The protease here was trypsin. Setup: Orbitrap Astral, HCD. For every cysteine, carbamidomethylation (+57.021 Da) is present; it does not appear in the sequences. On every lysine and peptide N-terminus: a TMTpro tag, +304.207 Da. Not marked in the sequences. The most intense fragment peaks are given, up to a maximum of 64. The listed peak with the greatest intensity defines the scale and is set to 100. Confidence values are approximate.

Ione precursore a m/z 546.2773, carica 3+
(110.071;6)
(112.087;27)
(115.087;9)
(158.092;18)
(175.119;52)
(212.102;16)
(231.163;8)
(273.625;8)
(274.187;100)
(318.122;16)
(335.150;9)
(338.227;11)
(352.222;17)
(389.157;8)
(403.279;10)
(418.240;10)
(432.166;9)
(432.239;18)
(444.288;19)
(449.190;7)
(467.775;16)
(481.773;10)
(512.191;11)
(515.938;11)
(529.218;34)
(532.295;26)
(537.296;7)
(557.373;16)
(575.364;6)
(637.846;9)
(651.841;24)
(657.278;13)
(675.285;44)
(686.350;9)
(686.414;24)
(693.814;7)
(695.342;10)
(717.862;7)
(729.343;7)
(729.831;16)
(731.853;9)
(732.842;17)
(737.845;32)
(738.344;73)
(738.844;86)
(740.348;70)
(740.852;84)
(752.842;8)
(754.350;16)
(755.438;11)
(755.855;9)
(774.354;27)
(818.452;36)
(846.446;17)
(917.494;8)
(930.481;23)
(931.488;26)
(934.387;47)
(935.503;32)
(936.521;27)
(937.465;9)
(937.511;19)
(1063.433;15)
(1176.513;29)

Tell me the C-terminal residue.
Arginine, i.e. R.

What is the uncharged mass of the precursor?
1635.810 Da, from (m/z − 1.00728) × 3.

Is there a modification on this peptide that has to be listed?
No modifications to list.

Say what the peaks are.
R-NH3 immonium (112.087); y1-NH3 (158.092); y1 (175.119); b1^2 (231.163); y4^2 (273.625); y2-NH3 (318.122); y2 (335.150); b3^2 (352.222); y3-NH3 (432.166); b4^2 (432.239); y3 (449.190); b5^2 (481.773); y4-NH3 (529.218); b6-H2O^2 (537.296); b2-NH3 (557.373); b8^2 (651.841); y5-H2O (657.278); y5 (675.285); b3-NH3 (686.414); b9^2 (731.853); y6 (774.354); b4-NH3 (846.446); y7 (934.387); y8 (1063.433); y9 (1176.513)

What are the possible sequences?
RLECVEPNCR [99%]

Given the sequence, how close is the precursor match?
Calculated m/z 546.2788 implies an error of -2.8 ppm.

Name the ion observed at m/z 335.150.
At m/z 335.150: y2, corresponding to the last 2 residues (CR), charge 1+.